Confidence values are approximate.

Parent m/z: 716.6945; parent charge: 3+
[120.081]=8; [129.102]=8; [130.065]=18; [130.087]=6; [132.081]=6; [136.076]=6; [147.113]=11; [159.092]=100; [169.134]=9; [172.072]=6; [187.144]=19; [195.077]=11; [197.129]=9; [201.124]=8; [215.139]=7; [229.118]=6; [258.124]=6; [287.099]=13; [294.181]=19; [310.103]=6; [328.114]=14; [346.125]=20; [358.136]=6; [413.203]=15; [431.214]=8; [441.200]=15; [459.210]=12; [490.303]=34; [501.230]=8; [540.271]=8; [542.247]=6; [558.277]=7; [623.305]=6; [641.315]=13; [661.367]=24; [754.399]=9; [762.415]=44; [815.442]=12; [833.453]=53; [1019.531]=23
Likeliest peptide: ETDLVTIGNDAWATGNPVFK 0.99
Share of listed intensity explained: 86% | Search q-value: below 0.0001 | Residues the ladder does not order: E1-D3, T6-A11, G15-N16
What each peak is:
imm F: 120.081
y1-H2O: 129.102
y1-NH3: 130.087
y1: 147.113
imm W: 159.092
internal-GN: 172.072
internal-TI-CO: 187.144
y3++: 197.129
internal-VT: 201.124
internal-TI: 215.139
internal-DL: 229.118
internal-AW: 258.124
internal-GND: 287.099
y2: 294.181
b3-H2O: 328.114
b3: 346.125
internal-GNDA: 358.136
a4: 431.214
b4-H2O: 441.200
b4: 459.210
y4: 490.303
b5-H2O: 540.271
b5: 558.277
b6-H2O: 641.315
y6: 661.367
b7-H2O: 754.399
y7: 762.415
y8-H2O: 815.442
y8: 833.453
y9: 1019.531

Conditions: Proteolytic enzyme: trypsin. Fragmentation method: HCD.